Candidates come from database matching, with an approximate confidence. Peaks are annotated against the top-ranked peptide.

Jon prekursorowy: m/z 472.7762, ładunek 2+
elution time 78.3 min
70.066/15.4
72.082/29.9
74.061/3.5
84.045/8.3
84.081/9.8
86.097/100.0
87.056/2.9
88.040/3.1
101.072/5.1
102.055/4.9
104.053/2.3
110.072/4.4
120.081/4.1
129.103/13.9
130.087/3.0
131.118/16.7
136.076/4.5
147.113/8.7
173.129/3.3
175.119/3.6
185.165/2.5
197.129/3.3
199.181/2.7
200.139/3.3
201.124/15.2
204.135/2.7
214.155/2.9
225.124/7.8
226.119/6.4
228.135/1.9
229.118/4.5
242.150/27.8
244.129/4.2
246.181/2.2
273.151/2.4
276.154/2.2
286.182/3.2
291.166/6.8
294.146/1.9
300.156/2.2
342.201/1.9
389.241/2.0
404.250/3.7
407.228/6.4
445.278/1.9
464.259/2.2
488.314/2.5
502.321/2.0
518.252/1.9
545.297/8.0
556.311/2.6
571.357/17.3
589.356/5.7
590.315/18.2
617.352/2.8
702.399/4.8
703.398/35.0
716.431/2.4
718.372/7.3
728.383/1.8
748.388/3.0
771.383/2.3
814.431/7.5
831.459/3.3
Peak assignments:
m/z 147.11: y1 +K
m/z 204.14: y2 +G
m/z 291.17: y3 +S
m/z 404.25: y4 +L
m/z 590.32: y6 +GE
m/z 703.40: y7 +I
m/z 831.46: y8 +Q
m/z 242.15: b2 +LQ
m/z 129.10: y1-H2O
m/z 130.09: y1-NH3
m/z 814.43: y8-NH3
m/z 407.23: y8-H2O 2+
m/z 225.12: b2-NH3
m/z 214.16: a2
m/z 464.26: p-NH3 2+
m/z 173.13: int(LS-CO)
m/z 201.12: int(LS)
m/z 300.16: int(IGE)
m/z 84.05: Imm-E-H2O
m/z 84.08: Imm-K-NH3
m/z 86.10: Imm-L/I
m/z 101.07: Imm-Q
m/z 102.06: Imm-E
Peptide: LQIGELSGK - 99%
Theoretical neutral mass: 943.5338 Da
Precursor mass error: +4.2 ppm
Share of listed intensity explained: 60%
Bonds covered: 7 of 8
Source protein: Microtubule cross-linking factor 2 (MTCL2, O94964)
Location: 578-586
Organism: Homo sapiens
Measured neutral mass: 943.538 Da
Order taken from the database: G4-E5

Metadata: Origin (species): Homo sapiens. Conditions of this sample: material: glioblastoma cell line cells. The spectra were recorded with HCD fragmentation.